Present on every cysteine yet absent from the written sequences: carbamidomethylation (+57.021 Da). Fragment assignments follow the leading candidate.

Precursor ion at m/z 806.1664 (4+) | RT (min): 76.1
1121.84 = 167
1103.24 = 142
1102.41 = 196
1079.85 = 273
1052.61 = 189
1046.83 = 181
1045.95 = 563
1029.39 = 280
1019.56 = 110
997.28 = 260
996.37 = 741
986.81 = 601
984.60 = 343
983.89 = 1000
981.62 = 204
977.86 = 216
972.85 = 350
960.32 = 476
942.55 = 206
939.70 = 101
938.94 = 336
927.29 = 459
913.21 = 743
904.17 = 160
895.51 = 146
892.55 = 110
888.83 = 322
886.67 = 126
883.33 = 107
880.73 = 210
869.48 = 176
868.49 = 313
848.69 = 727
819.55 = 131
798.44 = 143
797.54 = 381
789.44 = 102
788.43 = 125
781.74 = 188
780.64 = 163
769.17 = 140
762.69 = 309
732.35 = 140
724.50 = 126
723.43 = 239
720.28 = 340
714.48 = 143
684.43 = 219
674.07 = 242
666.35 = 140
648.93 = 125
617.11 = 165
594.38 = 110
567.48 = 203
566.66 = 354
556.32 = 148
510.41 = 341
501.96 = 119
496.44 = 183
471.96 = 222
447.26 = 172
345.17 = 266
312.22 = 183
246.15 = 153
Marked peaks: y2 +HR 312.22 | y4 +ED 556.32 | y5 +Q 684.43 | y6 +L 797.54 | y7 +A 868.49 | y8 +L 981.62 | y9 +A 1052.61 | y14++ 788.43 | y17++ +GDQ 938.94 | y18++ +D 996.37 | y19++ +V 1045.95 | y20++ +L 1102.41 | y24+++ 888.83 | y26+++ +VD 960.32 | y27+++ +A 983.89 | b3 +CLA 345.17 | b9 1019.56 | b9++ 510.41 | b12++ +LVD 674.07 | b16++ 880.73 | b18++ +LA 972.85 | b18+++ 648.93 | b19++ +I 1029.39 | y5-H2O 666.35 | a2 246.15 | y6 13C 798.44 | y7 13C 869.48
Putative peptide: CLAVDHEGHLVDGDQILAILALALQEDHR [99%]
Mass error: +2.0 ppm
Share of listed intensity explained: 48%
Bonds covered: 18 of 28
Protein match: Phosphoglucosamine mutase (glmM, U1F6J0)
Organism: Cutibacterium granulosum
Observed mass: 3220.636 Da
Order not shown by the fragments: C1-L2, V4-D5, H6-H9, G13-Q15, L17-A18, E26-D27, H28-R29

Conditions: The origin of the sample is Cutibacterium granulosum DSM 20700. enzyme=trypsin. The fragmentation method was CID, and the measurements were made on Orbitrap Fusion Lumos. Fragment masses are of low resolution, good to about 0.5 m/z.